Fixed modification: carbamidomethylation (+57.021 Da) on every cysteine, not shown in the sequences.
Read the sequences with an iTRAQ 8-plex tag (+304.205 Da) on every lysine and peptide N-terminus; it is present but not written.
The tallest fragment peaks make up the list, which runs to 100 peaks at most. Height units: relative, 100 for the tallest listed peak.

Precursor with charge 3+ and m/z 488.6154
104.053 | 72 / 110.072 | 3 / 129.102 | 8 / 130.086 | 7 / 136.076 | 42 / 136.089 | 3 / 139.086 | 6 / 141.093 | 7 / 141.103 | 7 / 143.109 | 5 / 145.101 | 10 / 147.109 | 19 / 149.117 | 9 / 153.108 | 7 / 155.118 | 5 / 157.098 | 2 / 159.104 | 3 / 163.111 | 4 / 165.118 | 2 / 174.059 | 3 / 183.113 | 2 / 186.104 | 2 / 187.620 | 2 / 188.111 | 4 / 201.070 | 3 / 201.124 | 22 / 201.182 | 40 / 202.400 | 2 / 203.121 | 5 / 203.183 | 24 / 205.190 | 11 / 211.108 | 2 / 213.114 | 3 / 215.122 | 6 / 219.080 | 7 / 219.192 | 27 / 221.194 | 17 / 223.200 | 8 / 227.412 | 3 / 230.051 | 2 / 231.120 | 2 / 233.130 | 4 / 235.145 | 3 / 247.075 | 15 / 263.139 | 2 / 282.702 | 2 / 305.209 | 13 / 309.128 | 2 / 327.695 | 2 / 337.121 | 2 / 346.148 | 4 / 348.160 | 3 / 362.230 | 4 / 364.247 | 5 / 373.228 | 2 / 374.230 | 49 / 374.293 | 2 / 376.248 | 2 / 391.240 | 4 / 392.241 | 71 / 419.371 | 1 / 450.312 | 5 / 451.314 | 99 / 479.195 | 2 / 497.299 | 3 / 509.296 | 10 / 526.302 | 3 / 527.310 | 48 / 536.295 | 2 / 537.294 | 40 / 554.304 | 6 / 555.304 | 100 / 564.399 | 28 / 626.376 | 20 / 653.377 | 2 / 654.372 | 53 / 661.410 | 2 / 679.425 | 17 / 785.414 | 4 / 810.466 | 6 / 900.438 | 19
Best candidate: SYVMDIK, 0.99
Modified residues: only the fixed ones; Calculated mass: 1462.8315 Da; Error: -4.9 ppm; Bond coverage: 6 of 6; Precursor neutral mass: 1462.824 Da; Residues whose order the peaks leave open: none
Fragment ions:
ion	m/z
y1	451.314
y2	564.399
y2++	282.702
y3	679.425
y4	810.466
b1	392.241
b2	555.304
b3	654.372
b4	785.414
b5	900.438
y3-H2O	661.410
b2-H2O	537.294
a1	364.247
a2	527.310
a3	626.376
internal MD-CO	219.080
internal YV-CO	235.145
internal MD	247.075
internal YV	263.139
immonium M	104.053
immonium Y	136.076
cleaved tag	305.209

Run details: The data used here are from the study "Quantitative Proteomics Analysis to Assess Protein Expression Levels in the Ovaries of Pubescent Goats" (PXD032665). The sample was taken from Capra hircus. Sample conditions: strain: Anhui white goat; material: ovary; itraq mix: prepubertal and pubertal ovaries. The enzyme used for digestion was trypsin. Acquisition was done on Q Exactive HF.